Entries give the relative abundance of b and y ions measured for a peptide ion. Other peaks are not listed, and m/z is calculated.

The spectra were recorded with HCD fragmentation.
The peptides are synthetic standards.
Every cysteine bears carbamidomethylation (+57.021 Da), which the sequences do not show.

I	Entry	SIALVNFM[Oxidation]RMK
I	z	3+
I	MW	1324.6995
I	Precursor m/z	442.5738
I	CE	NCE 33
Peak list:
- 147.1128 = 191 = y_1
- 201.1234 = 860 = b_2
- 272.1605 = 135 = b_3
- 364.6827 = 124 = y_5 2+
- 421.7042 = 410 = y_6 2+
- 471.2384 = 692 = y_7 2+
- 527.7805 = 310 = y_8 2+
- 563.2990 = 743 = y_9 2+
- 581.2898 = 286 = y_4
- 728.3582 = 415 = y_5
- 842.4011 = 1000 = y_6
- 941.4695 = 539 = y_7
$$$$

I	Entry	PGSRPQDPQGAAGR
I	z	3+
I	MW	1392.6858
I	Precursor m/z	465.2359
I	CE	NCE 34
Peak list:
- 155.0815 = 115 = b_2
- 175.1190 = 95 = y_1
- 303.1775 = 104 = y_3
- 312.1666 = 189 = b_6 2+
- 328.6774 = 256 = y_7 2+
- 369.6801 = 741 = b_7 2+
- 374.2146 = 125 = y_4
- 398.2146 = 68 = b_4
- 418.2065 = 60 = b_8 2+
- 431.2361 = 1000 = y_5
- 482.2358 = 69 = b_9 2+
- 498.7465 = 71 = y_10 2+
- 559.2947 = 237 = y_6
- 620.3130 = 207 = y_12 2+
- 623.3260 = 148 = b_6
- 648.8238 = 984 = y_13 2+
- 656.3475 = 878 = y_7
- 738.3529 = 608 = b_7
$$$$

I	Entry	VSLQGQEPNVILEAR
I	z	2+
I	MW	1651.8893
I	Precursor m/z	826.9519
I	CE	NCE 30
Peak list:
- 175.1190 = 44 = y_1
- 187.1077 = 61 = b_2
- 246.1561 = 109 = y_2
- 300.1918 = 30 = b_3
- 375.1987 = 116 = y_3
- 428.2504 = 88 = b_4
- 456.2691 = 44 = y_8 2+
- 485.2718 = 33 = b_5
- 488.2827 = 208 = y_4
- 601.3668 = 191 = y_5
- 613.3304 = 34 = b_6
- 677.3597 = 65 = y_12 2+
- 700.4352 = 31 = y_6
- 733.9017 = 58 = y_13 2+
- 742.3730 = 83 = b_7
- 814.4781 = 26 = y_7
- 911.5309 = 1000 = y_8
- 953.4687 = 7 = b_9
- 1040.5735 = 366 = y_9
- 1052.5371 = 24 = b_10
- 1165.6212 = 7 = b_11
- 1168.6321 = 152 = y_10
- 1225.6536 = 640 = y_11
- 1353.7122 = 96 = y_12
- 1466.7961 = 7 = y_13
$$$$